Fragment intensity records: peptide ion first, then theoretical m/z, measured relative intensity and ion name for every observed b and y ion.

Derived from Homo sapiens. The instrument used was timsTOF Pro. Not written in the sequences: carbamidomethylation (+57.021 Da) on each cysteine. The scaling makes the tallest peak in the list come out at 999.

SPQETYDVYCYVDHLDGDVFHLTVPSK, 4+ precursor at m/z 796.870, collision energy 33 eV
313.151 310 b3
331.198 999 y3
391.232 437 y7^2+
430.266 369 y4
442.193 340 b4
464.766 233 y8^2+
514.300 97 y9^2+
531.314 223 y5
543.241 718 b5
600.325 834 y11^2+
644.398 485 y6
706.304 815 b6
714.380 553 y13^2+
781.457 737 y7
821.331 427 b7
840.423 621 y15^2+
889.957 475 y16^2+
920.400 398 b8
928.525 349 y8
1027.594 301 y9
1051.504 543 y18^2+
1079.439 921 b18^2+
1133.036 475 y19^2+
1240.084 417 y21^2+
1321.615 320 y22^2+

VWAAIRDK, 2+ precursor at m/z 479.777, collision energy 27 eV
262.140 89 y2
286.155 237 b2
357.192 346 b3
428.229 406 b4
531.325 554 y4
602.362 910 y5
673.399 999 y6
859.478 455 y7

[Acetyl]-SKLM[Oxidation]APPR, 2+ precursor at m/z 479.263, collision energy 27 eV
258.145 723 b2
272.172 999 y2
369.224 500 y3
440.262 521 y4
587.297 489 y5
686.354 223 b6
700.381 489 y6
783.407 670 b7

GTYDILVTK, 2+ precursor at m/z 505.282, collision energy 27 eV
248.160 999 y2
347.229 967 y3
460.313 967 y4
573.397 666 y5
688.424 412 y6
851.487 285 y7

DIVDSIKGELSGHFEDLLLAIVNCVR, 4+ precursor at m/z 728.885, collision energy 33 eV
380.710 481 y6^2+
416.229 475 y7^2+
443.214 341 b4
548.261 372 y4
647.329 999 y5
760.413 55 y6
831.451 158 y7
871.915 688 b16^2+
928.457 262 b17^2+
944.535 165 y8
984.999 463 b18^2+
1041.541 566 b19^2+
1351.685 152 b13